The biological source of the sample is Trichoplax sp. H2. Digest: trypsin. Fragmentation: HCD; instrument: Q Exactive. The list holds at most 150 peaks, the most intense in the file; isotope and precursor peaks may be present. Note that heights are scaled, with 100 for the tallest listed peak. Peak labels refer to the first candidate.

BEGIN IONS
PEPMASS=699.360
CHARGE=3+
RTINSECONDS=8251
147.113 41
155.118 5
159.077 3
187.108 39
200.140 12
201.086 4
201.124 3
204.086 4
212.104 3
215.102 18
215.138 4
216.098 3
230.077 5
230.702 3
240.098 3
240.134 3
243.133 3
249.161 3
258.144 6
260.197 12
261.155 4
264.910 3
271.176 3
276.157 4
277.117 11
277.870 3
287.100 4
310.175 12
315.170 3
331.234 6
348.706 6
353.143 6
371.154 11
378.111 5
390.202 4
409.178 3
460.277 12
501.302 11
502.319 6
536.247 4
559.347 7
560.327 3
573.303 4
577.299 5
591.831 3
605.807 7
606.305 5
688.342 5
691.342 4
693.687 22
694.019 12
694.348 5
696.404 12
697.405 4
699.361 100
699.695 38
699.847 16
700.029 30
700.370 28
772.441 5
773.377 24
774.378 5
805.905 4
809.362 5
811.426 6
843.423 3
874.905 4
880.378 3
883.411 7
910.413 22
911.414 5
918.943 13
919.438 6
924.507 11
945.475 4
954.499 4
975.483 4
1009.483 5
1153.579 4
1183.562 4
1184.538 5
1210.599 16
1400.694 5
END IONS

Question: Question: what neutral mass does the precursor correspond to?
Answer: That works out to 2095.058 Da: (m/z − 1.00728) × 3.

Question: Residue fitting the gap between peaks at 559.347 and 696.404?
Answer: The step is 137.057; histidine (H) has residue mass 137.059 and matches it.

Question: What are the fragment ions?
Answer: 147.113 y1, 260.197 y2, 331.234 y3, 460.277 y4, 559.347 y5, 696.404 y6, 348.706 y6++, 811.426 y7, 924.507 y8, 1153.579 y10, 577.299 y10++, 1210.599 y11, 605.807 y11++, 805.905 y15++, 200.140 b2, 271.176 b3, 573.303 b6, 773.377 b8, 883.411 b17++, 918.943 b18++, 975.483 b19++, 874.905 b17-NH3++, 910.413 b18-NH3++, 693.687 p-NH3+++, 699.361 p+++, 159.077 int SA, 201.086 int AE, 215.138 int EL-CO, 216.098 int NT, 230.077 int ND, 243.133 int EL, 287.100 int GND, 606.305 y11++ isotope, 694.019 p-NH3+++ isotope, 694.348 p-NH3+++ 2nd isotope, 697.405 y6 isotope, 699.695 p+++ isotope, 700.029 p+++ 2nd isotope, 774.378 b8 isotope, 919.438 b18++ isotope

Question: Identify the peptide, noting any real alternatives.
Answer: KAANTSAELGNDLDHVEALK 99%

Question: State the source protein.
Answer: SH3 domain-containing protein (TRIADDRAFT_59818, B3S6I6, Trichoplax adhaerens), residues 1095 to 1114.

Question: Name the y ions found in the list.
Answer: y1, y2, y3, y4, y5, y6, y7, y8, y10, y11 and y15.

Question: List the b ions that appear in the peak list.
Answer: b2, b3, b6, b8, b17, b18 and b19.

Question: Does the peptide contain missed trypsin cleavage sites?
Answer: 1 in total, after K1.